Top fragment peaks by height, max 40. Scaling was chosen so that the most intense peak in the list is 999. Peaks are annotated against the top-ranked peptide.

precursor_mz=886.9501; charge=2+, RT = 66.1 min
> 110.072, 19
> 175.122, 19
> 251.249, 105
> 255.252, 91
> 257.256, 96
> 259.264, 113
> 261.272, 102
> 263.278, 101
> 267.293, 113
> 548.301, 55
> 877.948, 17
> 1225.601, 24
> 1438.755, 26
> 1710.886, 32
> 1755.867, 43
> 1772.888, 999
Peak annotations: 175.122 [y1+] | 1225.601 [y10+] | 548.301 [b2+] | 877.948 [p-H2O++] | 1772.888 [p+] | 110.072 [immonium H]
Top hit: [TMTpro]-QDPNVLHTEEMR
Certainty: 60%
Measured neutral mass: 1771.886 Da

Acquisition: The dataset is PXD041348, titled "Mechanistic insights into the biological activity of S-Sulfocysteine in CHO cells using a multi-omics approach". Organism: Cricetulus griseus. Sample conditions: run type: fraction series; strain: CHO-K1 GS; material: cells; extract: tryptic peptides, high pH reversed-phase fraction; fraction: fraction 1. The protease used was trypsin. Instrument used: timsTOF Pro.